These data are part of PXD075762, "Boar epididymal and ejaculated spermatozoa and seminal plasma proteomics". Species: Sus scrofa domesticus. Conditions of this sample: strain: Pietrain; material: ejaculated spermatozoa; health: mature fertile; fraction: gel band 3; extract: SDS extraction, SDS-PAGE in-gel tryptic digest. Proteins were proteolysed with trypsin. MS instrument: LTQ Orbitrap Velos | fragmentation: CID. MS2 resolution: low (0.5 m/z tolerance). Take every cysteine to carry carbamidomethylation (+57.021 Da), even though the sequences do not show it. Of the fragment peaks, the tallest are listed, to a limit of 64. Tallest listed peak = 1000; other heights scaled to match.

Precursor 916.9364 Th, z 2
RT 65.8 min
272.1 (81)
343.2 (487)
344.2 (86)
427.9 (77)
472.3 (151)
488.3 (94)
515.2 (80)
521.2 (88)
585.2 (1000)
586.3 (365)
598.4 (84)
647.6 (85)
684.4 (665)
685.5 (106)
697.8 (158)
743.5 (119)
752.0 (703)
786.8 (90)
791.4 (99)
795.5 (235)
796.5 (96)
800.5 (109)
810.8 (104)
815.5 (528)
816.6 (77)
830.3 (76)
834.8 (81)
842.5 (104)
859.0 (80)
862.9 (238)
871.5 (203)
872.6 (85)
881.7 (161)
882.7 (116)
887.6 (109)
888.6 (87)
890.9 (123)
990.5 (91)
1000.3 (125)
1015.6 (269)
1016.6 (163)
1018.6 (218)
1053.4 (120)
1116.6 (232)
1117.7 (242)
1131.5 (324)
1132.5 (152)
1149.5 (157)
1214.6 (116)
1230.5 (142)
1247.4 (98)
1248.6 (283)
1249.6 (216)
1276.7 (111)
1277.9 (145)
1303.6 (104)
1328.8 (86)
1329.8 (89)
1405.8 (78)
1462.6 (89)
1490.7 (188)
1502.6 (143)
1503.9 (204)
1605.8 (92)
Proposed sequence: AGDSPECTVTMVLEAPR (probable)
Calculated monoisotopic mass: 1831.8444 Da; Mass error: +7.5 ppm; Precursor neutral mass: 1831.858 Da; Order not fixed by the main ion series: G2-D3, V9-T10, P16-R17
Peak labels:
272.1: y2 +PR
343.2: y3 +A
472.3: y4 +E
585.2: y5 +L
684.4: y6 +V
815.5: y7 +M
1015.6: y9 +VT
1116.6: y10 +T
1276.7: y11 +C
1405.8: y12 +E
1502.6: y13 +P
752.0: y13++
795.5: y14++ +S
881.7: y16++ +GD
1149.5: b11
1248.6: b12 +V
1490.7: b14 +LE
1131.5: b11-H2O
1230.5: b12-H2O
586.3: y5 isotope
685.5: y6 isotope
816.6: y7 isotope
1016.6: y9 isotope
1132.5: b11-H2O isotope
1249.6: b12 isotope